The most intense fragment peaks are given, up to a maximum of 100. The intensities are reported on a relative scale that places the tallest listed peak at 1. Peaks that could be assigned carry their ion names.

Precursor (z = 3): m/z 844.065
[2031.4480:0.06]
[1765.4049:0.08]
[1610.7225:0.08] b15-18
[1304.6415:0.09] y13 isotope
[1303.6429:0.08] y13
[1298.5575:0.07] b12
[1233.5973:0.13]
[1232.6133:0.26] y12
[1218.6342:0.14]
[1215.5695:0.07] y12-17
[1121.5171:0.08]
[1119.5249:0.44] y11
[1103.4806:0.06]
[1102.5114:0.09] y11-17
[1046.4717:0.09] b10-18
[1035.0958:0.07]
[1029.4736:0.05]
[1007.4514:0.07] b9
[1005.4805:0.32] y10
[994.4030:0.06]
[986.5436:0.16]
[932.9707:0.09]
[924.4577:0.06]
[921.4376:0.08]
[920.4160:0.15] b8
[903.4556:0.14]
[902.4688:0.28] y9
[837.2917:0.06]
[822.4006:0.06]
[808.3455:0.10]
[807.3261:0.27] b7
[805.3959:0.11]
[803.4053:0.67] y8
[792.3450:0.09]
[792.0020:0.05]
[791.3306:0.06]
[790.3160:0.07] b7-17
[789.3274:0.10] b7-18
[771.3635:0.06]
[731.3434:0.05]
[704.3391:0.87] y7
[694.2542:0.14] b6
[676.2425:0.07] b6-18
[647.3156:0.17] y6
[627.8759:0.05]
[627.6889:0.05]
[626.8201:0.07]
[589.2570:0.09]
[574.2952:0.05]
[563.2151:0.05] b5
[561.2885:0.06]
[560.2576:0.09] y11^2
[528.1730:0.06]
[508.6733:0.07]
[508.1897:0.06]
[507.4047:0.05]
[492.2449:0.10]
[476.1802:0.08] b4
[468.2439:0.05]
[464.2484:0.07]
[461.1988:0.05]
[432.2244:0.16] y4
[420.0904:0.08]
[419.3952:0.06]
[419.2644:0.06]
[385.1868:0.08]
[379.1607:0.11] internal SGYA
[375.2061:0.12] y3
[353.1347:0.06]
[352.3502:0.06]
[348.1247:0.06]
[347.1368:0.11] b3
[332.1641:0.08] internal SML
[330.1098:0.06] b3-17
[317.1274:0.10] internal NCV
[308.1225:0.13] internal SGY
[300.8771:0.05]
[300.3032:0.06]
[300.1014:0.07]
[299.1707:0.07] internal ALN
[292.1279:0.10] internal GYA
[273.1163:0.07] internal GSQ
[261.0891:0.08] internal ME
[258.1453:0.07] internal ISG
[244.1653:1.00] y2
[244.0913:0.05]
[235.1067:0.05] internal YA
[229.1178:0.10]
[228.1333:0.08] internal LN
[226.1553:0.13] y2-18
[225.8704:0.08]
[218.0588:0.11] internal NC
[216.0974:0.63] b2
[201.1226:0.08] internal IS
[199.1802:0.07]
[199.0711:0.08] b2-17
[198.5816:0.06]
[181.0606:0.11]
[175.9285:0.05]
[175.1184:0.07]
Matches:
1. SQMESMLISGYALNCVVGSQGMPK | 0.99
Modifications: none; Backbone bonds with an ion: 19 of 23; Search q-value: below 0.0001; Source protein: T-complex protein 1 subunit alpha (TCP1, P17987); Protein's organism: Homo sapiens; Observed mass: 2529.173 Da; Stretches of unproven order: S1-Q2, G10-Y11, S19-Q20, P23-K24

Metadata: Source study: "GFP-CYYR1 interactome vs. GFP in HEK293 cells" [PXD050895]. This one is from Homo sapiens. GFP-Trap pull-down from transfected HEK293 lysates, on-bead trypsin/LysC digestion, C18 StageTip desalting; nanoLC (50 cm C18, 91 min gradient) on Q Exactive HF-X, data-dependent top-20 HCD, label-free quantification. Enzyme: trypsin. Instrument = Q Exactive HF-X; fragmentation = HCD.